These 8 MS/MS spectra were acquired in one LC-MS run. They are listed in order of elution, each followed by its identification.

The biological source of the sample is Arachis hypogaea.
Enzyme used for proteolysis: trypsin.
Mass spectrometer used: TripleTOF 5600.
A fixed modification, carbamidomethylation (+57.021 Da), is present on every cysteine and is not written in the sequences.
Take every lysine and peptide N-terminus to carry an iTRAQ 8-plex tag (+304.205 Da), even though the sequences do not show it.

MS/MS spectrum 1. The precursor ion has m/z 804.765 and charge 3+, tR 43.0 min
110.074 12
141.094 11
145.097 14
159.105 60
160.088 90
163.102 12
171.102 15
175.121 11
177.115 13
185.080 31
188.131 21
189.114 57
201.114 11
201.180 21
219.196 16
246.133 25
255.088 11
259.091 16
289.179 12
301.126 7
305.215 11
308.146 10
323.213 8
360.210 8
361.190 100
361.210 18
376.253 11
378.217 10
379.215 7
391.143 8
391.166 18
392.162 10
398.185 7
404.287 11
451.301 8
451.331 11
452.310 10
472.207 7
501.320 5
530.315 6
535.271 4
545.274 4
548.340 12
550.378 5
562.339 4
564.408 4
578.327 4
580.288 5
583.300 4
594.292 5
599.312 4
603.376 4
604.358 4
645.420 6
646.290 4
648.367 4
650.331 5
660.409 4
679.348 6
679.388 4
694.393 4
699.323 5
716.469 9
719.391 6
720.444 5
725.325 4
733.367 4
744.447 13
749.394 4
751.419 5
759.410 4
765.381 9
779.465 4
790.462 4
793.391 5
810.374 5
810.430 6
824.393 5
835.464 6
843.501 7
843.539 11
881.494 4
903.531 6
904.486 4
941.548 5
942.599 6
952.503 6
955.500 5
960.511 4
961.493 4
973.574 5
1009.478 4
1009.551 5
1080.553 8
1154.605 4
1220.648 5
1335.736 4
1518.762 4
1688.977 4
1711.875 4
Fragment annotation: {"175.12": "y1", "305.22": "cleaved tag", "404.29": "b1", "548.34": "b3", "679.39": "y5", "793.39": "y6-NH3", "810.43": "y6", "843.54": "b6", "942.60": "b7", "952.50": "y8", "961.49": "y19²⁺", "1080.55": "y10"}
Leading candidate: VSGPVVVADGM(ox)AGAAMYELVR, 0.90
Chemical formula: C98[13C]7H174N27[15N]O32S2
Precursor neutral mass: 2411.273 Da

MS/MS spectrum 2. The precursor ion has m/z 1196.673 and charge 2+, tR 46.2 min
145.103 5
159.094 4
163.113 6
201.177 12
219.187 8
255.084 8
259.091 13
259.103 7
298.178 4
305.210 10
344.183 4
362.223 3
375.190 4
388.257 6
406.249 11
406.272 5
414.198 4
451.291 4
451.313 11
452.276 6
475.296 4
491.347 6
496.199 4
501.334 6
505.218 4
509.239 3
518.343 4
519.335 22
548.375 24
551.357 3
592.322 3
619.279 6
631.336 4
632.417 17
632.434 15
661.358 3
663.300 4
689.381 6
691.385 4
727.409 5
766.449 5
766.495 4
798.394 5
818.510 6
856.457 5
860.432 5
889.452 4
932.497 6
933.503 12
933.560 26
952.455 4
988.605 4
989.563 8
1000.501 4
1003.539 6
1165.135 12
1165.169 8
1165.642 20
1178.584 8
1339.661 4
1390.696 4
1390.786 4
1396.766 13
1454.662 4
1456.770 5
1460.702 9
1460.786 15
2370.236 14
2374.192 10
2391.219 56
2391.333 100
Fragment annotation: {"159.09": "Imm-W", "305.21": "cleaved tag", "406.25": "b1", "451.31": "y1", "491.35": "a2", "501.33": "b2-H2O", "519.34": "b2", "632.43": "b3", "727.41": "y3", "818.51": "b4", "856.46": "y4", "989.56": "b6", "1003.54": "y5", "1460.70": "y10"}
Leading candidate: TIIWNGPM(ox)GVFEFEK, 0.90
Chemical formula: C98[13C]14H170N24[15N]2O29S
Precursor neutral mass: 2391.331 Da

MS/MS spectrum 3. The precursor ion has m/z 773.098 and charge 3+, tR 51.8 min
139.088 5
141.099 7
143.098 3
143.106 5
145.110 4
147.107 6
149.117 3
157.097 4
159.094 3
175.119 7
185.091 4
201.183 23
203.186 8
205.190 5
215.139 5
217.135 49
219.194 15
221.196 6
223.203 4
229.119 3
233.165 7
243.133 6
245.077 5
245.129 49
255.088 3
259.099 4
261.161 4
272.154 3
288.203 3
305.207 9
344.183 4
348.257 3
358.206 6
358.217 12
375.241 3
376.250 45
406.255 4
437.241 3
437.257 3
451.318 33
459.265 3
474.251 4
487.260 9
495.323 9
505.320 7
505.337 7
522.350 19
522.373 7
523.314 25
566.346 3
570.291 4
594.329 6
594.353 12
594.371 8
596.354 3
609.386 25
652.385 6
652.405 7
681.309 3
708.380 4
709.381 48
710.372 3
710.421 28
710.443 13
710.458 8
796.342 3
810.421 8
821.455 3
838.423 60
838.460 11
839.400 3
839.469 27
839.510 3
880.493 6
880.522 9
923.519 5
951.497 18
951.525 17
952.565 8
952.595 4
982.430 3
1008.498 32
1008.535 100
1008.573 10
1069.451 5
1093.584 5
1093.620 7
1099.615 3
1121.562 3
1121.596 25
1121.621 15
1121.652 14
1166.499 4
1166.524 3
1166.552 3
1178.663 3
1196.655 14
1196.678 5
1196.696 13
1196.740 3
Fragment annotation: {"215.14": "internal EL-CO", "217.14": "internal PF-CO", "233.17": "internal FL-CO", "243.13": "internal EL", "245.08": "internal DE", "245.13": "internal PF", "261.16": "internal FL", "344.18": "internal LET", "348.26": "a1", "376.25": "b1", "451.32": "y1", "495.32": "a2", "505.34": "y2-NH3", "522.35": "y2", "523.31": "b2", "594.35": "b3", "609.39": "y3", "709.38": "b4", "710.44": "y4", "821.46": "y5-H2O", "838.42": "b5", "839.47": "y5", "951.50": "b6", "952.57": "y6", "1008.54": "b7", "1093.62": "a8", "1099.62": "y7", "1121.62": "b8", "1178.66": "y8-H2O", "1196.68": "y8"}
Leading candidate: AFADELGIPFLETSAK, 0.99
Chemical formula: C93[13C]14H169N23[15N]2O31
Precursor neutral mass: 2316.272 Da

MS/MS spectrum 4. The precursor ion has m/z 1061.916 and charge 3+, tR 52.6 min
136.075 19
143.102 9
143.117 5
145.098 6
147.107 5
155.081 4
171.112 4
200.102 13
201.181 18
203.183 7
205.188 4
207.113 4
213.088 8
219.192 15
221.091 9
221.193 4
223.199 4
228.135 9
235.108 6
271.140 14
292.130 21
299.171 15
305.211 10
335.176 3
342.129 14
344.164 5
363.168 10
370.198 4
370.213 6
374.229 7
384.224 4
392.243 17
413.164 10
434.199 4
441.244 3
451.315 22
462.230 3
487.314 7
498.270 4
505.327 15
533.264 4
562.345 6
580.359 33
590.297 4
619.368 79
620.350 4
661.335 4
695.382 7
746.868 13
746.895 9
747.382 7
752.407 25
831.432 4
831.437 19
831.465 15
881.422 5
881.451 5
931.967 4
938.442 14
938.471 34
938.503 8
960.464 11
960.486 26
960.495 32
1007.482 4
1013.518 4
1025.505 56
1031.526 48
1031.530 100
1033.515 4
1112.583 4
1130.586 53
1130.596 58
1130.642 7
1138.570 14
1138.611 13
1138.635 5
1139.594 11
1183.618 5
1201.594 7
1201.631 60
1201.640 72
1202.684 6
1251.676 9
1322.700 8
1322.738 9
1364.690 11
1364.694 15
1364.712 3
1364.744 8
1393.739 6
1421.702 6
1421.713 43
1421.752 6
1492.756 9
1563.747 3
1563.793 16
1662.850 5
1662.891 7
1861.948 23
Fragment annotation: {"136.08": "Imm-Y", "143.12": "internal AV-CO", "171.11": "internal AV", "200.10": "internal QA", "207.11": "internal AY-CO", "213.09": "internal PD", "221.09": "internal YG", "228.14": "internal IN", "235.11": "internal AY", "271.14": "internal QAA", "292.13": "internal AYG", "299.17": "internal AVQ", "305.21": "cleaved tag", "342.13": "internal PDE", "363.17": "internal AYGA", "384.22": "internal QAAI", "392.24": "b1", "413.16": "internal PDEA", "451.32": "y1", "487.31": "b2-H2O", "505.33": "b2", "562.35": "y2-H2O", "580.36": "y2", "619.37": "b3", "695.38": "y3", "752.41": "y4", "881.45": "y5", "938.47": "y6", "960.50": "b6", "1007.48": "y7-H2O", "1013.52": "b7-H2O", "1025.51": "y7", "1031.53": "b7", "1112.58": "y20²⁺", "1130.60": "b8", "1138.57": "y8", "1183.62": "b9-H2O", "1201.64": "b9", "1251.68": "y9", "1322.70": "y10", "1364.69": "b10", "1393.74": "y11", "1421.71": "b11", "1492.76": "b12", "1563.79": "b13", "1662.85": "b14", "1861.95": "b16"}
Leading candidate: SINPDEAVAYGAAVQAAILSGEGDEK, 0.99
Chemical formula: C124[13C]14H223N35[15N]2O48
Precursor neutral mass: 3182.726 Da

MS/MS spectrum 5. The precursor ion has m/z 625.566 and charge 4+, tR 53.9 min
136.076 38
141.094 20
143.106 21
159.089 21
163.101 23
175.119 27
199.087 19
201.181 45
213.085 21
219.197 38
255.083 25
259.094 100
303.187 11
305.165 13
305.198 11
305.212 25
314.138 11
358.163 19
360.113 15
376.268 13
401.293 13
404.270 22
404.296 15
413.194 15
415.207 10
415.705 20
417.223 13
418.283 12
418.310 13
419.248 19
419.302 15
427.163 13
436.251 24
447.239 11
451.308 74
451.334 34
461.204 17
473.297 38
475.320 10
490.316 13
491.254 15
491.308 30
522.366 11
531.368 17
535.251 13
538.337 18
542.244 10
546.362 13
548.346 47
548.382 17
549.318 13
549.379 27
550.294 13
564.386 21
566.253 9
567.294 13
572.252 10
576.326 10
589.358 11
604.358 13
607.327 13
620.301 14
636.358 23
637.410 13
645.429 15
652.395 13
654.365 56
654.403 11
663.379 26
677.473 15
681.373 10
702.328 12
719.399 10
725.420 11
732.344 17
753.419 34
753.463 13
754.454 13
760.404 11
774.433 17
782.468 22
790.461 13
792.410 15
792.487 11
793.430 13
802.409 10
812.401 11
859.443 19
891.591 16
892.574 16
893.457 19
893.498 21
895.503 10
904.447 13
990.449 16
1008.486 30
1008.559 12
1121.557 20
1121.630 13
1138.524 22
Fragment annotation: {"136.08": "Imm-Y", "175.12": "y1", "305.21": "cleaved tag", "417.22": "y3", "436.25": "b1", "567.29": "b2", "652.40": "a3", "681.37": "y12²⁺", "802.41": "y7", "859.44": "y8", "1138.52": "b7"}
Leading candidate: MMIVDDEYIIIGSANINQR, 0.90
Chemical formula: C101[13C]7H179N28[15N]O34S2
Precursor neutral mass: 2498.235 Da

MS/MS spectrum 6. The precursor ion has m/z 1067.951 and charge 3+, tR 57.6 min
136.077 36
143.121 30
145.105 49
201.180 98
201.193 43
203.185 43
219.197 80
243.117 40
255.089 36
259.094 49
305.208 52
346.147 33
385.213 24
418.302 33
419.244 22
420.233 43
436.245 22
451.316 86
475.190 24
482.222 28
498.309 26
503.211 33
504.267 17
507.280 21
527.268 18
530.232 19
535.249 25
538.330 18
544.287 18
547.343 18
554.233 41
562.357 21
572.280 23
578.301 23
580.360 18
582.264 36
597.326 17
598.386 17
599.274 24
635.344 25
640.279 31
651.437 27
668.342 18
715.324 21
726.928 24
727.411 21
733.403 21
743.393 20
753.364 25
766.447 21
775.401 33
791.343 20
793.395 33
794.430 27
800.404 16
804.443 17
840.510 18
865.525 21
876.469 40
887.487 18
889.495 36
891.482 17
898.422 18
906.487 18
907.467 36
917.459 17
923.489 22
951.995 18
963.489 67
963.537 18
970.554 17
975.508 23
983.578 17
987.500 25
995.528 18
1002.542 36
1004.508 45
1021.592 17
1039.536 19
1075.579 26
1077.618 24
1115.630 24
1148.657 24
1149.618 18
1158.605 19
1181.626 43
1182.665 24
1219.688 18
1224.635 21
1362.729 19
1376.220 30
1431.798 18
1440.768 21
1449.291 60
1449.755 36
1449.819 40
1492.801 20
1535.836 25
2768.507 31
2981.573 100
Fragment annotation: {"418.30": "b1", "436.25": "b5-H2O²⁺", "451.32": "y1", "527.27": "y6-NH3²⁺", "547.34": "b2", "562.36": "y2-H2O", "580.36": "y2", "726.93": "y9²⁺", "733.40": "b4", "840.51": "y4", "889.50": "b5", "923.49": "b14-NH3²⁺", "987.50": "b6-NH3", "1181.63": "b18²⁺", "1376.22": "b21²⁺", "1535.84": "b11"}
Leading candidate: LEGERDITLGFVDLLRDDFIEK, 0.90
Chemical formula: C130[13C]14H233N35[15N]2O44
Precursor neutral mass: 3200.831 Da

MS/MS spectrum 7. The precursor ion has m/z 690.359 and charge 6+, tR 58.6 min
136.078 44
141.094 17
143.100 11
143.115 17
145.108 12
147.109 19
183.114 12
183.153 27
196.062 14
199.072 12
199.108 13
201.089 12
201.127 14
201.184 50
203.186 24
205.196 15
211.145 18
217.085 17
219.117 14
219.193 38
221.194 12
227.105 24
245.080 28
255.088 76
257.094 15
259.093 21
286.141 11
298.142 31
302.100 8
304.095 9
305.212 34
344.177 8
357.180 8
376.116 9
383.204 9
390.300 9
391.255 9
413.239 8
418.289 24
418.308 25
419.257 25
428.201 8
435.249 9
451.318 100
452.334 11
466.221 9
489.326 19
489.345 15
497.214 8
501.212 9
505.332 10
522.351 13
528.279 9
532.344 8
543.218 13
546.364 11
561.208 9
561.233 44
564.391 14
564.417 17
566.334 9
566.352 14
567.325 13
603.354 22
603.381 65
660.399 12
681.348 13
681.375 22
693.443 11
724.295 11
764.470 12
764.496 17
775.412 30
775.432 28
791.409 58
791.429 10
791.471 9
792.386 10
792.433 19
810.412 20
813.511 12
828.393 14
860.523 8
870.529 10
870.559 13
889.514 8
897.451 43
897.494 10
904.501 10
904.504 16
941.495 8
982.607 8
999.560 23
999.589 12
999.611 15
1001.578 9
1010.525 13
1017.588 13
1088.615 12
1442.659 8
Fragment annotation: {"136.08": "Imm-Y", "305.21": "cleaved tag", "390.30": "a1", "418.29": "b1", "451.32": "y1", "489.33": "b2", "546.36": "b3", "564.39": "y2", "603.38": "b4", "693.44": "y3", "764.47": "y4", "813.51": "b6", "870.53": "b7", "999.59": "b8"}
Leading candidate: IAGGPLGEVTDPLYPGGSFDPLGLADDPEAFAELK, 0.90
Chemical formula: C175[13C]14H290N42[15N]2O59
Precursor neutral mass: 4136.110 Da

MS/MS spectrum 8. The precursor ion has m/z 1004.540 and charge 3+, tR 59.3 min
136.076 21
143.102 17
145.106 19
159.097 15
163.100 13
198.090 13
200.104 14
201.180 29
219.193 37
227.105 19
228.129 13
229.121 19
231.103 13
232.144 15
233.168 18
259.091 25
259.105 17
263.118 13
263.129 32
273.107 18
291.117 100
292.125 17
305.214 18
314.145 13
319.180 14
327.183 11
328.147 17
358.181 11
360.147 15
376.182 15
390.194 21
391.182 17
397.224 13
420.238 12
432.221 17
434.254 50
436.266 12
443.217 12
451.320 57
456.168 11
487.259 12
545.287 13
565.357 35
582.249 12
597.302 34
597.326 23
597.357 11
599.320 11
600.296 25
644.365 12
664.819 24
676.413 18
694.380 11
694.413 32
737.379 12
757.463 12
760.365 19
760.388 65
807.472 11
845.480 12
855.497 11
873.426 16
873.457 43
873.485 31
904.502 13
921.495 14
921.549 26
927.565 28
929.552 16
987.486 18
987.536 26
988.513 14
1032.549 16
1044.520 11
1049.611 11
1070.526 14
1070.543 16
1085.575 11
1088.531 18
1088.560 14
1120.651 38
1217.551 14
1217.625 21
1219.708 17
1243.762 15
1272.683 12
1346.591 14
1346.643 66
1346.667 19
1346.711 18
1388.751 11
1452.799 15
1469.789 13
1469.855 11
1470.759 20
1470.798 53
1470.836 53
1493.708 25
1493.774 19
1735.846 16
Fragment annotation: {"136.08": "Imm-Y", "305.21": "cleaved tag", "314.15": "internal AQN", "434.25": "b1", "451.32": "y1", "565.36": "y2", "597.33": "b2", "694.38": "y10-H2O²⁺", "694.41": "y3", "760.39": "b3", "807.47": "y4", "845.48": "a4", "873.46": "b4", "904.50": "y5-NH3", "921.55": "y5", "1032.55": "y6-NH3", "1070.54": "b6-H2O", "1088.56": "b6", "1219.71": "y8", "1346.64": "b8", "1388.75": "y10-NH3", "1493.71": "b9"}
Leading candidate: EYYLNTEEFIDAVAQNLENK, 0.99
Chemical formula: C121[13C]14H207N31[15N]2O44
Precursor neutral mass: 3010.598 Da